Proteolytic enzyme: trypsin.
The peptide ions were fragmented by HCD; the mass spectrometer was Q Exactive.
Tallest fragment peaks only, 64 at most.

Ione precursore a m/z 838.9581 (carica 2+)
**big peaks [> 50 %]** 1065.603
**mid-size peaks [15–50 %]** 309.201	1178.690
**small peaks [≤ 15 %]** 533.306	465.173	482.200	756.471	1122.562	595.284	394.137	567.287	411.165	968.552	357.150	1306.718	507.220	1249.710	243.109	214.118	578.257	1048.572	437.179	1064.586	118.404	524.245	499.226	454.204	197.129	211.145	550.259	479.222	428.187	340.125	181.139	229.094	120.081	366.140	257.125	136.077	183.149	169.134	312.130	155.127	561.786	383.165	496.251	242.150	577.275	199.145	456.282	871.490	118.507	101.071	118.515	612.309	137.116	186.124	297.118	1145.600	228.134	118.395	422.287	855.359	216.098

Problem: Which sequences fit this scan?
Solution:
1. AANNGALPPDLSYIVR(+6)	98%

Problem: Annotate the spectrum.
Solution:
mz,ion
136.077,immonium Y
181.139,y1
183.149,LP-CO internal
211.145,LP internal
229.094,NN internal
242.150,GAL internal
243.109,NGA internal
257.125,b3
357.150,ANNG internal
411.165,b5-NH3
428.187,b5
482.200,b6-NH3
499.226,b6
533.306,y9^2+
595.284,b7-NH3
612.309,b7
756.471,y6
871.490,y7
968.552,y8
1048.572,y9-NH3
1065.603,y9
1178.690,y10

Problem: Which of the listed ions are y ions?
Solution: y1, y6, y7, y8, y9 and y10.

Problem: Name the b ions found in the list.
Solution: b3, b5, b6 and b7.

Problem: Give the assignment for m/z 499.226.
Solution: At m/z 499.226 the ion is b6, which denotes the first 6 residues (AANNGA), charge 1+.